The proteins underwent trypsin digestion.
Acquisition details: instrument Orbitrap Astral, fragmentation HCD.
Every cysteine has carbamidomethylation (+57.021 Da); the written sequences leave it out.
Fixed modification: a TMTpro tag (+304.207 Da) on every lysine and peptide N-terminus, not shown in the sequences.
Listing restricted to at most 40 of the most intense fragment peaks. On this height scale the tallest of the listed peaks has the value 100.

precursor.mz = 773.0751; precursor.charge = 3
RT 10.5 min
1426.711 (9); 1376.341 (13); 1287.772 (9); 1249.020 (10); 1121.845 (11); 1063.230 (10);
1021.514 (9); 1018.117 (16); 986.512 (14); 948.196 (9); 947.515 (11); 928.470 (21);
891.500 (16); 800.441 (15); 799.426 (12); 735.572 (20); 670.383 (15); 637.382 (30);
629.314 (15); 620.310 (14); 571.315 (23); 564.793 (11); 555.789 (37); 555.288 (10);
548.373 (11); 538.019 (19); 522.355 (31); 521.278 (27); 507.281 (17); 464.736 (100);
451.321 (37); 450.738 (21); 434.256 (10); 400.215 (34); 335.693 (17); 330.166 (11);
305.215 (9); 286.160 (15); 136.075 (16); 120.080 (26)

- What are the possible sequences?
  EHVEEISELFYDAK
Reliability: firm, 99%

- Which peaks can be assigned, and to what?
  120.080 → imm F
136.075 → imm Y
286.160 → b(2)++
305.215 → tag ion
330.166 → EIS internal
335.693 → b(3)++
400.215 → b(4)++
434.256 → b(1)
451.321 → y(1)
464.736 → b(5)++
521.278 → b(6)++
522.355 → y(2)
555.789 → b(7)-H2O++
564.793 → b(7)++
571.315 → b(2)
620.310 → b(8)-H2O++
629.314 → b(8)++
637.382 → y(3)
670.383 → b(3)
799.426 → b(4)
800.441 → y(4)
928.470 → b(5)
947.515 → y(5)

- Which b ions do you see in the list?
  b1, b2, b3, b4, b5, b6, b7 and b8.

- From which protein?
  RuvB-like 1 (RUVBL1, Q9Y265), residues 428 to 441.